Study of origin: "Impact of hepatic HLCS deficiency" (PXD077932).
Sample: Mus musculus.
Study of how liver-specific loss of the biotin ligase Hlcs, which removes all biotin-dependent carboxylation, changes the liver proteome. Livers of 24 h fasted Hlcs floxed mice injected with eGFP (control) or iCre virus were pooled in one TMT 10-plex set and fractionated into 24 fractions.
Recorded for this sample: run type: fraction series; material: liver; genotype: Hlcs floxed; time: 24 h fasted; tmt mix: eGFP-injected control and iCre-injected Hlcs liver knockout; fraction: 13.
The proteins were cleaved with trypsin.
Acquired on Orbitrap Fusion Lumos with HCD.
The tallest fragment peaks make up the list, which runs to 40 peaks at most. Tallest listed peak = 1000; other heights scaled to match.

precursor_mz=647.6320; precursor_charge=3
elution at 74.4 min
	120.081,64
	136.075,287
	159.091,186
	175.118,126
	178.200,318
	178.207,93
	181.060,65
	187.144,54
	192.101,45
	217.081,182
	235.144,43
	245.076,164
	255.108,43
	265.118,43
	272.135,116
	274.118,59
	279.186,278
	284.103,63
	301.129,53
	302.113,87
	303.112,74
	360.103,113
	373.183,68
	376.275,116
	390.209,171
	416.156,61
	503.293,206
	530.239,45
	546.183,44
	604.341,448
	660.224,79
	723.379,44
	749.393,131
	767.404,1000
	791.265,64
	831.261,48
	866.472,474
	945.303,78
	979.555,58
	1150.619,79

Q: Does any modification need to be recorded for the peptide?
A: None.

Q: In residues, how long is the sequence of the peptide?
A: The peptide has 16 residues.

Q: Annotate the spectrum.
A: 136.075 [immonium Y] | 159.091 [immonium W] | 175.118 [y1] | 217.081 [a2] | 245.076 [b2] | 265.118 [int YT] | 272.135 [y2-NH3] | 274.118 [int DW-CO] | 301.129 [int WN] | 302.113 [int DW] | 303.112 [int NMG] | 360.103 [b3] | 373.183 [y3-NH3] | 390.209 [y3] | 416.156 [int DWN] | 503.293 [y4] | 546.183 [b4] | 604.341 [y5] | 660.224 [b5] | 749.393 [y6-H2O] | 767.404 [y6] | 791.265 [b6] | 831.261 [b7-NH3] | 866.472 [y7] | 945.303 [b8-NH3] | 979.555 [y8] | 1150.619 [y10]

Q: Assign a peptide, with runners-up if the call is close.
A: DEDWNMGNIVYTLTNR (near certain)

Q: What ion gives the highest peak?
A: The ion observed at m/z 767.404 is y6. It represents the last 6 residues (YTLTNR), charge 1+.

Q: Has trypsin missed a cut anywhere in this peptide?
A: Count: 0.